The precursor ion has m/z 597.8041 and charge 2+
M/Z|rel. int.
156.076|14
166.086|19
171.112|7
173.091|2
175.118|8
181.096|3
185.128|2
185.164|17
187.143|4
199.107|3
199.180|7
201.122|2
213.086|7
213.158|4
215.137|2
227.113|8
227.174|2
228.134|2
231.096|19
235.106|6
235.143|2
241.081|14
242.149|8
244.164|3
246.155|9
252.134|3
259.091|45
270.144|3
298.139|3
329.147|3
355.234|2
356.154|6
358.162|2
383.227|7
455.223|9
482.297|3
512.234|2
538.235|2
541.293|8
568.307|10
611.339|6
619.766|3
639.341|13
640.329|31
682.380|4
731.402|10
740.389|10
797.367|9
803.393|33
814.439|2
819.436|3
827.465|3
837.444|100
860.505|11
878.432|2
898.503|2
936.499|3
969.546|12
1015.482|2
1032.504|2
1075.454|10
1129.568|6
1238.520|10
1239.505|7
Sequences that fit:
1. EEVPTALVEAH 99%
Matched intensity: 55%
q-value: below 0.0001
Source protein: SWI/SNF complex subunit SMARCC2 (SMARCC2, Q8TAQ2)
Organism: Homo sapiens
Neutral mass: 1193.594 Da
Peptide ends: one end was not made by the enzyme
Order not fixed by the main ion series: P4-T5
Interpreted peaks: 156.076 is y1; 227.113 is y2; 356.154 is y3; 455.223 is y4; 568.307 is y5; 639.341 is y6; 837.444 is y8; 936.499 is y9; 259.091 is b2; 358.162 is b3; 740.389 is b7; 819.436 is y8-H2O; 241.081 is b2-H2O; 231.096 is a2; 171.112 is int PT-CO; 173.091 is int TA; 181.096 is int PT-H2O; 185.128 is int AL; 185.164 is int LV-CO; 199.107 is int PT; 213.158 is int LV; 252.134 is int PTA-H2O; 270.144 is int PTA; 383.227 is int PTAL; 482.297 is int PTALV; 611.339 is int PTALVE

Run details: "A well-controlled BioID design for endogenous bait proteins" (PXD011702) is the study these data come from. The sample analysed here came from Homo sapiens. HCT116 cells, doxorubicin 1 µM and biotin 50 µM for 24 h, RIPA lysis, streptavidin bead enrichment of biotinylated proteins, on-bead trypsin digestion, label-free LC-MS/MS on Q Exactive (HCD). Recorded for this sample: strain: HCT116; material: cells; treatment: doxorubicin and biotin; dose: doxorubicin 1 µM; biotin 50 µM; time: 24 h; medium: McCoy's 5A with dialyzed FBS; extract: streptavidin enrichment of biotinylated proteins. Enzyme: trypsin. Note that the instrument was Q Exactive. Peaks come from MaxQuant's processed lists, in which most multiply charged fragments are given as 1+.